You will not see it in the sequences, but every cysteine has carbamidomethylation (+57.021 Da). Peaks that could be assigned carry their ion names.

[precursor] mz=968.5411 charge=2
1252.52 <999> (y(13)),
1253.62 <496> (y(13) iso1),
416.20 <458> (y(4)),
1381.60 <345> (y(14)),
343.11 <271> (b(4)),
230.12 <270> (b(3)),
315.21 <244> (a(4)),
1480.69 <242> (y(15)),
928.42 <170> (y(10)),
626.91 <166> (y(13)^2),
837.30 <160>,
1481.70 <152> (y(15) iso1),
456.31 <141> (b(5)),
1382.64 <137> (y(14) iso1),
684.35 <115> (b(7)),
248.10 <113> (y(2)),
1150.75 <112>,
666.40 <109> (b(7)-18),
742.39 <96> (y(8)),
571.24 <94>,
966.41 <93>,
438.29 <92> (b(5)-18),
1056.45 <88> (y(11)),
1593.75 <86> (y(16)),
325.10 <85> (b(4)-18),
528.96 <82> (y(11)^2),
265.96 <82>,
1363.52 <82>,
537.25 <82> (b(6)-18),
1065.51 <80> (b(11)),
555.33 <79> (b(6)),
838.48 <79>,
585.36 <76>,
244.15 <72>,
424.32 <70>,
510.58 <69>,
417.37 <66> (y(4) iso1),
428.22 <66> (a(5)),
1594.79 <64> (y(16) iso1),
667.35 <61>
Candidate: TAGIIVEPVQGEGGVIPATK
How sure: high, 99%
Chemical formula: C86H146N22O28; Calculated mass: 1935.0677 Da; Error: -0.0 ppm; Backbone bonds with an ion: 11 of 19; Source protein: Acetylornithine aminotransferase (argD, D6GTY0); Residues: 189-208; Species: Filifactor alocis; Cleavage: one end was not made by the enzyme; Stretches of unproven order: T1-G3, P8-V9, G13-I16, P17-A18, T19-K20

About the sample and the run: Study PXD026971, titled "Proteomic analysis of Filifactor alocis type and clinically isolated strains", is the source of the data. Organism of origin: Filifactor alocis. The study compares the whole proteomes of a Filifactor alocis reference strain and nine clinical oral isolates by label-free quantification, in triplicate cultures per strain. Strains carrying the RTX toxin gene ftxA are compared with strains lacking it. Recorded for this sample: material: cells; medium: fastidious anaerobe agar; time: 3 days; extract: tryptic digest (PreOmics iST). Enzymatic digestion was performed using trypsin. Mass spectrometer Orbitrap Fusion, fragmentation HCD. Fragments were measured at unit resolution, so match them within 0.5 m/z.